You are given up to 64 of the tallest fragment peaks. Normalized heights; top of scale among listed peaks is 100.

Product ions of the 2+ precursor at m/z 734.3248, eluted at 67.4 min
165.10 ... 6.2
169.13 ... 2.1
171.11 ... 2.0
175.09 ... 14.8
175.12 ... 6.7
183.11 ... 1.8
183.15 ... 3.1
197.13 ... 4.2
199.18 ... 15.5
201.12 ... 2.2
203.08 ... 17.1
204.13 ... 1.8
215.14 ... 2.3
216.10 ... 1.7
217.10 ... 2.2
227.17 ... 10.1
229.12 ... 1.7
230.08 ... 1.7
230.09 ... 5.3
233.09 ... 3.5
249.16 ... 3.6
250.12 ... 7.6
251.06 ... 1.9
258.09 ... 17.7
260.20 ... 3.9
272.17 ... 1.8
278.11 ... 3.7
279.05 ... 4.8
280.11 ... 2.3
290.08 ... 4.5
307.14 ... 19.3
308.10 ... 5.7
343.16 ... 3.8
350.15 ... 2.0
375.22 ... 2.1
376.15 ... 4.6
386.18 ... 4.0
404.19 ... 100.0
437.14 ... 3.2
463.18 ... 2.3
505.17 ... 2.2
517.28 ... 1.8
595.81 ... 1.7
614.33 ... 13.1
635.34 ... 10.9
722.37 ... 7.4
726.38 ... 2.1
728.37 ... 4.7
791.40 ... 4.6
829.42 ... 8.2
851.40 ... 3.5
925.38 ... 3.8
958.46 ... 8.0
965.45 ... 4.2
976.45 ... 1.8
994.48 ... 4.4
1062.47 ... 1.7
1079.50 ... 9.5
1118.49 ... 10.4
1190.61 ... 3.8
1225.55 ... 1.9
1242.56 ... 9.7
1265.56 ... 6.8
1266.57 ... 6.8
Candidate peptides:
1. AMFC[Carbamidomethyl]ETNPIPC[Carbamidomethyl]K | firm
Mods: carbamidomethylation on C4 and carbamidomethylation on C11; Monoisotopic mass: 1466.6356 Da; Precursor mass error: -0.4 ppm; Matched intensity: 59%
Ion assignments:
a_2+	175.09
b_2+	203.08
int. TN	216.10
int. PC[Carbamidomethyl]-CO	230.09
int. PC[Carbamidomethyl]	258.09
int. FC[Carbamidomethyl]-CO	280.11
int. C[Carbamidomethyl]E	290.08
y_2+	307.14
int. FC[Carbamidomethyl]	308.10
b_3+	350.15
y_3-H2O+	386.18
y_3+	404.19
int. FC[Carbamidomethyl]E	437.14
int. C[Carbamidomethyl]ETN	505.17
y_4+	517.28
y_5+	614.33
y_6+	728.37
y_7+	829.42
y_8+	958.46
y_9+	1118.49
y_10+	1265.56
y_10+ isotope	1266.57

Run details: Proteins were digested with trypsin. The measurements were made on Q Exactive.